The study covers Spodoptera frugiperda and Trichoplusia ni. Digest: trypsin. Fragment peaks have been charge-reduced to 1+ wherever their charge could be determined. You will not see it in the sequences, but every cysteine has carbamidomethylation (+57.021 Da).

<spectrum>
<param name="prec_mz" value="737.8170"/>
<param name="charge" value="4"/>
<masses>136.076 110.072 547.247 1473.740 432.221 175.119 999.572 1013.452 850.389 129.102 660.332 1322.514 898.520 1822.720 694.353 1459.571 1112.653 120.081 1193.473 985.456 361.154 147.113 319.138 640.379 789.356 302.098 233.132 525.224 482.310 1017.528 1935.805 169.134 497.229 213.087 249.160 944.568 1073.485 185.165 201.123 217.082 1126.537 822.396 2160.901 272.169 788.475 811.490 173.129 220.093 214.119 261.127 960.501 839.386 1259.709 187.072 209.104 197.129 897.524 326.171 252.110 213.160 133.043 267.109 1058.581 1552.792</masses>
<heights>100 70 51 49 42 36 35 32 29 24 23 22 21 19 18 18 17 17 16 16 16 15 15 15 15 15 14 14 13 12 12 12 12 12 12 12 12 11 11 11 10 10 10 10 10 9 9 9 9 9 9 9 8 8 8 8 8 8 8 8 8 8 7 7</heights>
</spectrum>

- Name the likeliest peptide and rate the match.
  ICNHPDLYLYEAHEECDEIDQER, confident, 99%

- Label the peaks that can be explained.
  175.12 -> y1 +R, 432.22 -> y3 +QE, 547.25 -> y4 +D, 660.33 -> y5 +I, 1193.47 -> y9, 1322.51 -> y10 +E, 1459.57 -> y11 +H, 1822.72 -> y14 +YEA, 1935.81 -> y15 +L, 525.22 -> b4, 850.39 -> b7 +PDL, 1013.45 -> b8 +Y, 1126.54 -> b9 +L, 497.23 -> a4, 822.40 -> a7, 985.46 -> a8, 209.10 -> internal AH, 213.09 -> internal PD, 252.11 -> internal NH, 267.11 -> internal HE, 326.17 -> internal PDL, 110.07 -> imm H, 133.04 -> imm C(cam), 136.08 -> imm Y

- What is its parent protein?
  DNA repair and recombination protein RAD54-like (LOC118281777, A0A9R0EUD2, Spodoptera frugiperda), residues 485 to 507; number of other genes with the same peptide: 1.

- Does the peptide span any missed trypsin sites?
  No site was missed.

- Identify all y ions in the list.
  y1, y3, y4, y5, y9, y10, y11, y14 and y15.

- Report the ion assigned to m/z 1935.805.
  That peak, m/z 1935.805, is y15: the last 15 residues (LYEAHEECDEIDQER), charge 1+.